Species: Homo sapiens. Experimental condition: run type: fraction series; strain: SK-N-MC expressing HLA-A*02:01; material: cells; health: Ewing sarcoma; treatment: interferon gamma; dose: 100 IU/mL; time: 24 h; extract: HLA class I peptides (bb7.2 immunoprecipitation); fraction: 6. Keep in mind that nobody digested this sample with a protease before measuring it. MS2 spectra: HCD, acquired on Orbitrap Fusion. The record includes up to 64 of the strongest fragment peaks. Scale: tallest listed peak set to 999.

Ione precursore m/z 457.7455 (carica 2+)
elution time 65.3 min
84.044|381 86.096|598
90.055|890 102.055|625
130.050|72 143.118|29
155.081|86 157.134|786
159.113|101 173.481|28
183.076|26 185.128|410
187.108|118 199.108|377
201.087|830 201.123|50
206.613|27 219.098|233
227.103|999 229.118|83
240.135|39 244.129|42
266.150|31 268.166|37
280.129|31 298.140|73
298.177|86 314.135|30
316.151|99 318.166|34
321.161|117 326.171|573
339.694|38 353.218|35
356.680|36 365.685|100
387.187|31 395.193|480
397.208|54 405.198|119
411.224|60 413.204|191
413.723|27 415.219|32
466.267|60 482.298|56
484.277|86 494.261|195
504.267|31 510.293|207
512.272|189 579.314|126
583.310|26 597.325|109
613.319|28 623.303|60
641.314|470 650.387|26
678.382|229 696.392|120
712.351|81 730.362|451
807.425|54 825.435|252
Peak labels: 227.103 = PE internal, 90.055 = y1, 201.087 = y2-H2O, 157.134 = a2, 102.055 = imm(E), 86.096 = imm(L/I), 326.171 = PEV internal, 641.314 = PEVSVE internal, 730.362 = y7, 185.128 = b2, 84.044 = imm(E-H2O), 199.108 = PE-CO internal, 825.435 = b8, 219.098 = y2, 678.382 = b7-H2O, 510.293 = b5, 413.204 = PEVS internal, 512.272 = PEVSV internal, 579.314 = b6-H2O, 696.392 = b7, 405.198 = y4, 187.108 = VS internal, 597.325 = b6, 159.113 = VS-CO internal, 316.151 = EVS internal, 229.118 = EV internal, 712.351 = y7-H2O, 298.140 = EVS-H2O internal, 411.224 = b4, 482.298 = a5, 807.425 = b8-H2O, 201.123 = EV-CO internal, 318.166 = y3, 415.219 = EVSV internal, 387.187 = y4-H2O, 504.267 = y5
Candidate sequences: {"ALPEVSVEA": "99%"}
Mods: none; Taxon: Homo sapiens; Residues the ladder does not order: A1-L2, P3-E4